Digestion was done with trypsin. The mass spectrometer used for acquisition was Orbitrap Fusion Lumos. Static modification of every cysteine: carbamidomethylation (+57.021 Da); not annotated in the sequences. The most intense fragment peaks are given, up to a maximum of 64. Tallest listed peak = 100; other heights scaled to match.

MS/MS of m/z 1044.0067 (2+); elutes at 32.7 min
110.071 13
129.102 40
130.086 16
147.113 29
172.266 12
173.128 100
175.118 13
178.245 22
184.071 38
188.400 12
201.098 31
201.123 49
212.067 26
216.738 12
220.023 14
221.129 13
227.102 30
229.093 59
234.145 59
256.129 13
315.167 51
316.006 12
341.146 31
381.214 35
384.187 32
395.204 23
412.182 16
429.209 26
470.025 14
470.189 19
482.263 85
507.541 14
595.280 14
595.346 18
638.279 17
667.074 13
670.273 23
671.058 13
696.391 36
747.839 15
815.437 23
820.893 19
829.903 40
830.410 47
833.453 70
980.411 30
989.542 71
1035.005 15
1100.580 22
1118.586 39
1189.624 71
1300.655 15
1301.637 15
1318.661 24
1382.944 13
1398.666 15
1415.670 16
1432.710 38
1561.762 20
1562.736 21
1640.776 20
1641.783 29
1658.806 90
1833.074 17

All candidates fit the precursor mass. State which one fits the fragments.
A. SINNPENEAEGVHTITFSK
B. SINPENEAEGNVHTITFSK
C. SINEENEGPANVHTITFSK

Chosen: A (SINNPENEAEGVHTITFSK). Compare the matched b and y ions: 18 for A, 10 for B and 9 for C.

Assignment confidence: 0.99
Assigned peaks: 110.071 -> imm(H), 129.102 -> y1-H2O, 130.086 -> y1-NH3, 147.113 -> y1, 173.128 -> a2, 201.098 -> internal-NN-CO, 201.123 -> b2, 227.102 -> internal-PE, 229.093 -> internal-NN, 234.145 -> y2, 315.167 -> b3, 341.146 -> internal-NPE, 381.214 -> y3, 395.204 -> internal-GVHT, 412.182 -> b4-NH3, 429.209 -> b4, 470.189 -> internal-PENE, 482.263 -> y4, 595.346 -> y5, 638.279 -> b6-NH3, 670.273 -> internal-PENEAE, 696.391 -> y6, 815.437 -> y7-H2O, 820.893 -> y15-H2O^2, 829.903 -> y15^2, 830.410 -> y15^2 M+1, 833.453 -> y7, 989.542 -> y9, 1035.005 -> parent-H2O^2, 1100.580 -> y10-H2O, 1118.586 -> y10, 1189.624 -> y11, 1300.655 -> y12-H2O, 1301.637 -> y12-NH3, 1318.661 -> y12, 1415.670 -> y13-NH3, 1432.710 -> y13, 1561.762 -> y14, 1640.776 -> y15-H2O, 1641.783 -> y15-NH3, 1658.806 -> y15